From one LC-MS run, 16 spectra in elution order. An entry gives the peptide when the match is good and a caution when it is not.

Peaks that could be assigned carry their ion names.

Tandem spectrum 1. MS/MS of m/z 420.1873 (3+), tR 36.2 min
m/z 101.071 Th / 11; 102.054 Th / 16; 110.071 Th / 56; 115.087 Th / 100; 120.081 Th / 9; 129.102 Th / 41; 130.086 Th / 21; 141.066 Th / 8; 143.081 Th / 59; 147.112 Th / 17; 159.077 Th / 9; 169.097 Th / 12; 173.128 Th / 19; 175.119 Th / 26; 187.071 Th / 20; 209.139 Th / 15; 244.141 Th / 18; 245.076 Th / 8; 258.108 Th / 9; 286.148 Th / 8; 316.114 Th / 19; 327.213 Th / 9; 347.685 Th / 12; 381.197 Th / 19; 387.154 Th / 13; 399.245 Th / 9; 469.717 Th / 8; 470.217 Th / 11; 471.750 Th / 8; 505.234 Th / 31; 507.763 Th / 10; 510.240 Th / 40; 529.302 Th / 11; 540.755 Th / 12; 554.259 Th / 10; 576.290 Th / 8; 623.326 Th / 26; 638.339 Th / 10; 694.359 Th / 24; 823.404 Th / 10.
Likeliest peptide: unknown

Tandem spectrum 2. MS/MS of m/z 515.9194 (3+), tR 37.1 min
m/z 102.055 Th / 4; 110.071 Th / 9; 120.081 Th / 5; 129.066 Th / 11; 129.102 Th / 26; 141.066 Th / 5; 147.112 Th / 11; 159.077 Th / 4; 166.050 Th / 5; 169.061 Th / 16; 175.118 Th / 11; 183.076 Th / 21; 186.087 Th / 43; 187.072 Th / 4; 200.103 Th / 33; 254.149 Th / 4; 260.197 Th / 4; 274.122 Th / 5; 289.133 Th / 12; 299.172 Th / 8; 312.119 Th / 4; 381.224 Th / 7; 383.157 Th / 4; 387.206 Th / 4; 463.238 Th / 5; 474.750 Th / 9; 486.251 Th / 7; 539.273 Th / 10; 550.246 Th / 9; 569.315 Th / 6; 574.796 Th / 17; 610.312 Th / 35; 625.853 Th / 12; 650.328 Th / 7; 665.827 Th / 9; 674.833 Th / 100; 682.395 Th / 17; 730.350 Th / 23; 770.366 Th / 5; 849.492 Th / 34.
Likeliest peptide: not identified

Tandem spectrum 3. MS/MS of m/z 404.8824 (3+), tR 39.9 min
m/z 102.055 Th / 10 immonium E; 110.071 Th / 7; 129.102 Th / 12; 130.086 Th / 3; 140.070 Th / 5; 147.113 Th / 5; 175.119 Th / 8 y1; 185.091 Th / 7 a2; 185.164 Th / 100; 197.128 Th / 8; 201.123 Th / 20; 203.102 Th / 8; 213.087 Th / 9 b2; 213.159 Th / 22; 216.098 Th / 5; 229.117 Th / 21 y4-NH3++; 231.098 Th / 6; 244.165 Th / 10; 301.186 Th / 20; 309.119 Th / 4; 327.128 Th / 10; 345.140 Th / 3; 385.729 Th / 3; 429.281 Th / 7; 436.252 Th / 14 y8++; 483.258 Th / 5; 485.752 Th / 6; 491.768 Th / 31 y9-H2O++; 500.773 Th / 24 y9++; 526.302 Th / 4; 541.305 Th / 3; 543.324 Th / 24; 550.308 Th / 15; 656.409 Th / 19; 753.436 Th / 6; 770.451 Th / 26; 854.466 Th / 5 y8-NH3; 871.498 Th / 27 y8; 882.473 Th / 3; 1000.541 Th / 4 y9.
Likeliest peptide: DPEAVAREVAR [0.50]

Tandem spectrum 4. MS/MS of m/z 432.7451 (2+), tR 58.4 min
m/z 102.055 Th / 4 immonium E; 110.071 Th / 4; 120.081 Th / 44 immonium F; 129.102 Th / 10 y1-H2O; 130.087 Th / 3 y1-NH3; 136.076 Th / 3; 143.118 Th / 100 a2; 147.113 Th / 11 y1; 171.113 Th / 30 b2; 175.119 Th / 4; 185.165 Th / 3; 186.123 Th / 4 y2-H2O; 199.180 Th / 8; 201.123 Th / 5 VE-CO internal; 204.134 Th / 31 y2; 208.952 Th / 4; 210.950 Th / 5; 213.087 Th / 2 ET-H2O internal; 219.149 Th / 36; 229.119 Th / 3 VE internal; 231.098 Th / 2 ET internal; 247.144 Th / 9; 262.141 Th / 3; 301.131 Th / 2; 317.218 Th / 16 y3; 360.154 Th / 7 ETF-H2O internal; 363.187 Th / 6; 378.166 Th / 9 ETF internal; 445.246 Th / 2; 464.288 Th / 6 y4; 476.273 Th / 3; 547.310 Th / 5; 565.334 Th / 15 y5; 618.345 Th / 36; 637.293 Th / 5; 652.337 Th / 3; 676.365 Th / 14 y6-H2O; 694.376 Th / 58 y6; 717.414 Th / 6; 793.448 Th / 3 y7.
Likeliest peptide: AVETFIGK [0.99]

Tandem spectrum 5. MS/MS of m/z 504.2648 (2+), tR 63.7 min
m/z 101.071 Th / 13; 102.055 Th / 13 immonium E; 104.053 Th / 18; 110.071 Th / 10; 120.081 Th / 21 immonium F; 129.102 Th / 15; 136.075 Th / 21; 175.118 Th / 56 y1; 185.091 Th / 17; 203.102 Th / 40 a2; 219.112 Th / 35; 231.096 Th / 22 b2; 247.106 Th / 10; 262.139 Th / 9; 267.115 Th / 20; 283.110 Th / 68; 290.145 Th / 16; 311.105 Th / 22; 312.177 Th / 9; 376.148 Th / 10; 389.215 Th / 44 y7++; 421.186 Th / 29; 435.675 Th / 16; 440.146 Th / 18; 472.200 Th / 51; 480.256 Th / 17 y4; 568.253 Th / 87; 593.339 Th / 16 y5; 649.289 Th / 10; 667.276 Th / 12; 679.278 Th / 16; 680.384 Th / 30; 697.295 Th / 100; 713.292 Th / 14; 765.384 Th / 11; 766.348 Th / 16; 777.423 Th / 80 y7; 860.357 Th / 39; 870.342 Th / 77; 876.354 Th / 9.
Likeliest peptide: TEPSLFASR [0.85]
Likely co-fragmented peptide: M[Oxidation]YEFMDR/2 at m/z 504.20, with 290.145 = y2, 311.105 = b2, 421.186 = y3, 440.146 = b3, 568.253 = y4, 697.295 = y5, 860.357 = y6

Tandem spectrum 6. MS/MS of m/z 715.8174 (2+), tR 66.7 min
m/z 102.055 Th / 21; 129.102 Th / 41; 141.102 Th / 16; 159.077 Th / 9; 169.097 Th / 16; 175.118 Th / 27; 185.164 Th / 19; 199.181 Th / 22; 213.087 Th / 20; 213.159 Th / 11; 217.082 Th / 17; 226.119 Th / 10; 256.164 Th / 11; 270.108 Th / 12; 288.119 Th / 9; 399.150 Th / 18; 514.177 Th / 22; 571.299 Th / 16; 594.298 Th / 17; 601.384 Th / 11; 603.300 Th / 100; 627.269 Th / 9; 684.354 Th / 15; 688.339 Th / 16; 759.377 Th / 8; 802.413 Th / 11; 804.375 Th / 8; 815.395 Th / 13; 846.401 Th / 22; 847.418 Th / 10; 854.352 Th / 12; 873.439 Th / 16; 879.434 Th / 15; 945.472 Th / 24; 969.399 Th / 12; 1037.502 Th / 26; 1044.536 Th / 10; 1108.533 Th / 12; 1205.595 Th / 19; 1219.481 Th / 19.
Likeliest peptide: no confident match

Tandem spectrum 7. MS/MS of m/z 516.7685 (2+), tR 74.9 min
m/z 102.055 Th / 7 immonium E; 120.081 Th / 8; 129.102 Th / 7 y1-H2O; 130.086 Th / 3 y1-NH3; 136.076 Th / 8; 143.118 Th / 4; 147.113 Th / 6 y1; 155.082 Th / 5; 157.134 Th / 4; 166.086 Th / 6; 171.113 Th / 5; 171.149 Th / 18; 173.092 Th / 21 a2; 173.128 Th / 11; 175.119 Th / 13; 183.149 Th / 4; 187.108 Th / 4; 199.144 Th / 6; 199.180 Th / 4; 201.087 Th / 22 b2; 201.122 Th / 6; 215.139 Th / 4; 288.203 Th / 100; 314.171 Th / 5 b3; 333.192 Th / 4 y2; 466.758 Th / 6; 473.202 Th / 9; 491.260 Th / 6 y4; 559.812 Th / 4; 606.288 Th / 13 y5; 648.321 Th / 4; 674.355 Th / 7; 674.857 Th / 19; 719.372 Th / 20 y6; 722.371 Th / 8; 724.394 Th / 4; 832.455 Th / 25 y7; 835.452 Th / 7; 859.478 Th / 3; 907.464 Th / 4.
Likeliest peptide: AEILDGTWK [0.90]
Organism: Rhizobium johnstonii

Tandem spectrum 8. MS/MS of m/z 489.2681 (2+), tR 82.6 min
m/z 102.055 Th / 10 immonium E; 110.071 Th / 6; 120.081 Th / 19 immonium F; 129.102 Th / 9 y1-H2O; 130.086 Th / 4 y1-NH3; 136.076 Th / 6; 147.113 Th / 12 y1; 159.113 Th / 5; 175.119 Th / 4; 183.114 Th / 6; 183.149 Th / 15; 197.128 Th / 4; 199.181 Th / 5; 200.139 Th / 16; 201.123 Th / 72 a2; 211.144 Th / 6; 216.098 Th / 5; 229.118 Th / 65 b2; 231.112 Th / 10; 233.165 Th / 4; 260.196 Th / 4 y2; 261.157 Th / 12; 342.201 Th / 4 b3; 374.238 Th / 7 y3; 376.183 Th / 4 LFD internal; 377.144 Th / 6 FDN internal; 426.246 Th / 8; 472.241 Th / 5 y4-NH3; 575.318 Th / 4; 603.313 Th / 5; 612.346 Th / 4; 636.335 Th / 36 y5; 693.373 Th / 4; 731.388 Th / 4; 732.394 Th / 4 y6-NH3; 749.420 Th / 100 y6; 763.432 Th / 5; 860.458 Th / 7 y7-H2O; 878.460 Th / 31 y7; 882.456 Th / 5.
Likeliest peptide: VELFDNLK [0.95]

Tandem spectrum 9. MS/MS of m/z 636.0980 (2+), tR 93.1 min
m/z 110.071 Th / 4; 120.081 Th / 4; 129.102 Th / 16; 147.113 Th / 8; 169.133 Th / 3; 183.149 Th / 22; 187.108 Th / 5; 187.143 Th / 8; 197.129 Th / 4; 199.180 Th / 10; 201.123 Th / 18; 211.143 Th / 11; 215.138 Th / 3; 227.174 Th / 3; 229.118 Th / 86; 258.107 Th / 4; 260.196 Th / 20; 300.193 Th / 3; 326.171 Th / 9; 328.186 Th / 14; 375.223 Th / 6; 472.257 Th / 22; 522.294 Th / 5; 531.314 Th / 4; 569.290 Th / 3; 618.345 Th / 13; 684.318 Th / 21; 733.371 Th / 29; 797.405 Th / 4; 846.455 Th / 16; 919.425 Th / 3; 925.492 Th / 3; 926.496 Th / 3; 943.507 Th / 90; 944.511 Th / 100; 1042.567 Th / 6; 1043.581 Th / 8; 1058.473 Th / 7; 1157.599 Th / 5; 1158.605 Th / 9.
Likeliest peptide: no confident match
Several fragments fit a peptide of similar m/z: IDVPIDSGVDLK/2 at m/z 635.85, with 147.113 = y1, 229.118 = b2, 260.196 = y2, 328.186 = b3, 375.223 = y3, 531.314 = y5, 618.345 = y6, 733.371 = y7, 797.405 = b8, 846.455 = y8, 943.507 = y9, 1157.599 = y11

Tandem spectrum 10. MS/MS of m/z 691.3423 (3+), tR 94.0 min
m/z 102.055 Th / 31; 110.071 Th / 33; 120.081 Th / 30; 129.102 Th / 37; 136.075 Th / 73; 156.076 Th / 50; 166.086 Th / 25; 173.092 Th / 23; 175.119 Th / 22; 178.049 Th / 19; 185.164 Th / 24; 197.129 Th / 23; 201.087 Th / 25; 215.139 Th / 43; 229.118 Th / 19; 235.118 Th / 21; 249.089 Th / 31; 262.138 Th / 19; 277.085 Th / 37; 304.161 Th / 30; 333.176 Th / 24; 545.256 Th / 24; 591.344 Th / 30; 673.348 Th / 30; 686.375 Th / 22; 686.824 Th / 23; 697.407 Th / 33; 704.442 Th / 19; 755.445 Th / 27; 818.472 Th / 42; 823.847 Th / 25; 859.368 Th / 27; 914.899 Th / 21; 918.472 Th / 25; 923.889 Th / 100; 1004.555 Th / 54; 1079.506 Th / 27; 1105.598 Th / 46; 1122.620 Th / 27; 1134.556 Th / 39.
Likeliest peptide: no reliable match

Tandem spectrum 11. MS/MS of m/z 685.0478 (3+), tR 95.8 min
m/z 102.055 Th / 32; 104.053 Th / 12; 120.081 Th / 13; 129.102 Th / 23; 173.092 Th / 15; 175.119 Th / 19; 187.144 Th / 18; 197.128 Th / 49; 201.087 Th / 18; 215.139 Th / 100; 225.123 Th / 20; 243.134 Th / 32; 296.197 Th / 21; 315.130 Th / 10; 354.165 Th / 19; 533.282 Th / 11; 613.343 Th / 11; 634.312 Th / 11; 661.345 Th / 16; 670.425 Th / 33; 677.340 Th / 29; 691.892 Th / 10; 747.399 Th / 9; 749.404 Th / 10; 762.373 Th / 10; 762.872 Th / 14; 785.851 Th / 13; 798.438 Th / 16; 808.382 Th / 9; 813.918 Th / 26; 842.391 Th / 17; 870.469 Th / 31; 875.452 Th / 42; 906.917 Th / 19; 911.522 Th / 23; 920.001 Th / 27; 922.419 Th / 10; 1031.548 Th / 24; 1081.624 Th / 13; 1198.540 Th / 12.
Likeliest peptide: unknown

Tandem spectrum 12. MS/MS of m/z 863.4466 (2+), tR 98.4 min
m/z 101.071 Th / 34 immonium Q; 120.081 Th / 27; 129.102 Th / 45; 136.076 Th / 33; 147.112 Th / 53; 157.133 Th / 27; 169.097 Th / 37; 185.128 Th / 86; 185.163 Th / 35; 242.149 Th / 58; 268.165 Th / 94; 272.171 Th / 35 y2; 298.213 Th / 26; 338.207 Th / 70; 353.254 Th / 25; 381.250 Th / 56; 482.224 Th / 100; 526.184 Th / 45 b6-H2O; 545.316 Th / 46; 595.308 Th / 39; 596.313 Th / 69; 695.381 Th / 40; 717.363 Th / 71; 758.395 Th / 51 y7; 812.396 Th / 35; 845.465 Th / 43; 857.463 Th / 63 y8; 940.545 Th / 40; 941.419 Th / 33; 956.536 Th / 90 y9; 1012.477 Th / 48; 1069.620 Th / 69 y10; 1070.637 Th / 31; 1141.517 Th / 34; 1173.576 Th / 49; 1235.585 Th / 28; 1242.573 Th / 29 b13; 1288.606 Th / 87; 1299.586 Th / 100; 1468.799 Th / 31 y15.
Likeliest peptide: EQGGGDIIVVC[Carbamidomethyl]GGVIPR [0.90]
Likely co-fragmented peptide: IALQGTEAEGM[Oxidation]SNLFK/2 at m/z 862.93, with 147.112 = y1, 185.128 = b2, 298.213 = b3, 812.396 = y7, 1012.477 = y9, 1141.517 = y10, 1299.586 = y12

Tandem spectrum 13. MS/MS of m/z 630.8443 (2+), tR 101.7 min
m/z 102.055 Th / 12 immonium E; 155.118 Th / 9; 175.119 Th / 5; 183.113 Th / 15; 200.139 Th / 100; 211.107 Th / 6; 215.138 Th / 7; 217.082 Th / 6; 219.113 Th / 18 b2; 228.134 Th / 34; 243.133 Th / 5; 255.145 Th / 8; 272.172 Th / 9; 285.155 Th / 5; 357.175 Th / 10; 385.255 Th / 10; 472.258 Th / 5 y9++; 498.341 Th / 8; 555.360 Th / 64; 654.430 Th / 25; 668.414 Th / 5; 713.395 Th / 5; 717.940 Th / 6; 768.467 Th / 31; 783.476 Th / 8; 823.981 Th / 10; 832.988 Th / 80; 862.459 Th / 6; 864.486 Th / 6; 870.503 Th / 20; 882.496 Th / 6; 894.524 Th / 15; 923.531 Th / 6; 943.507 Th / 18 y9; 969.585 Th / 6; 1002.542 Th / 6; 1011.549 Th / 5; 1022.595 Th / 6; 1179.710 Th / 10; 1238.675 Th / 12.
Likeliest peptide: FAVPTLGEIEGK [0.40]
Likely co-fragmented peptide: NLETVRPIVSEVGLLPR/3 at m/z 631.37, with 175.119 = y1, 228.134 = b2, 272.172 = y2, 357.175 = b3, 385.255 = y3, 498.341 = y4, 555.360 = y5, 654.430 = y6, 713.395 = b6, 783.476 = y7, 870.503 = y8, 923.531 = b8, 1022.595 = b9, 1179.710 = y11, 1238.675 = b11

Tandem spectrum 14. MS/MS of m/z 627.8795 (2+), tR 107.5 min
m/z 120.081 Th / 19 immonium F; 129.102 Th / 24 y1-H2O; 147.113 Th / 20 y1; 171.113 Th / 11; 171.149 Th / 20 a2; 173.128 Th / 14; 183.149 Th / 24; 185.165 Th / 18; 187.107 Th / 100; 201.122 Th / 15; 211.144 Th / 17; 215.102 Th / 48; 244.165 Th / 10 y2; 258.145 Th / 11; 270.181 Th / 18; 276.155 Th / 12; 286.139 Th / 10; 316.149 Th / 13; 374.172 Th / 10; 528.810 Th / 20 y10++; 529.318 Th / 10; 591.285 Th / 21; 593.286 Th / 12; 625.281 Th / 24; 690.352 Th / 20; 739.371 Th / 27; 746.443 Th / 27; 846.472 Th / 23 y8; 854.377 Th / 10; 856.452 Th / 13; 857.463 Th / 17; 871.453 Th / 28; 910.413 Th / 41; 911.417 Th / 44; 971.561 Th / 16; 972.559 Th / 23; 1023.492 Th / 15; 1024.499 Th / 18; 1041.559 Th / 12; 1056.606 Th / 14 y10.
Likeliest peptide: VVPLDAVFVAPK [0.75]
Likely co-fragmented peptide: EKGPFPTVLGDISFDEK/3 at m/z 626.99, with 258.145 = b2, 276.155 = y2, 625.281 = y5, 856.452 = b8, 910.413 = y8, 1023.492 = y9

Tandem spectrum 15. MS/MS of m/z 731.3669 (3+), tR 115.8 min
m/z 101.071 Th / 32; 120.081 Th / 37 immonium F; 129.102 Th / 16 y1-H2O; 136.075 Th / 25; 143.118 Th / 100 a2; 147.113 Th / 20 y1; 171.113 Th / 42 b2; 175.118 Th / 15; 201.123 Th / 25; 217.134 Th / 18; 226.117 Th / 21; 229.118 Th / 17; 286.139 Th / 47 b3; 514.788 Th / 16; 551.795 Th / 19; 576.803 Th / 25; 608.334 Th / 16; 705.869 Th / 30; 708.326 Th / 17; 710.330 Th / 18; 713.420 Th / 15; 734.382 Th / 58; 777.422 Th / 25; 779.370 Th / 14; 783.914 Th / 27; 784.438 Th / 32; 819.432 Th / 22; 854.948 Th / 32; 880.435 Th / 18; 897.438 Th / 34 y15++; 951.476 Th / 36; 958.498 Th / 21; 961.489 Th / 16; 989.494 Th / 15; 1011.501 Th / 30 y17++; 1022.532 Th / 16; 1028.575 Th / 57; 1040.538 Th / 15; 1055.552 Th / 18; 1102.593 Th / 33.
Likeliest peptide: GIDLSTVTWFDRPEDLAEK [0.60]

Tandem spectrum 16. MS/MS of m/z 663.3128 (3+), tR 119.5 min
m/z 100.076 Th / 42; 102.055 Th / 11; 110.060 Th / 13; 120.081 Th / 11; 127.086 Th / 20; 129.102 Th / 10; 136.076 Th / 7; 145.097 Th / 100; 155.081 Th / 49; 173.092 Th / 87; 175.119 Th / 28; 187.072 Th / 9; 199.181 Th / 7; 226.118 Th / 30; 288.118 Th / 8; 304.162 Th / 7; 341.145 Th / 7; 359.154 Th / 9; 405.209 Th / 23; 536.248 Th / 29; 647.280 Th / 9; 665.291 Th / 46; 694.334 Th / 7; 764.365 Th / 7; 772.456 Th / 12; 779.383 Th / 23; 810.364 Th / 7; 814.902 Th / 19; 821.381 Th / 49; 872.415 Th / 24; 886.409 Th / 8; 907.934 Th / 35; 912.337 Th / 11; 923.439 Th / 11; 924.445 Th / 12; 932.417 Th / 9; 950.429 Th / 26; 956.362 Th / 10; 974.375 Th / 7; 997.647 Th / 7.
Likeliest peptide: unknown

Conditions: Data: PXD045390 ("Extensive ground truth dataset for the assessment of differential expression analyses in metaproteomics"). A ground-truth metaproteomics dataset built to benchmark statistical methods for differential protein abundance. Six microbes were grown in biological quadruplicate under one or two conditions (temperature, light, medium, or closely related strains) and their peptides were mixed at defined ratios into three background matrices (mouse feces, sterile corn root, gnotobiotic mouse feces), giving 13 mixes of different complexity in quadruplicate; pure cultures were also measured. Enzyme: trypsin. The instrument was Orbitrap Exploris 480, and the fragmentation method was HCD.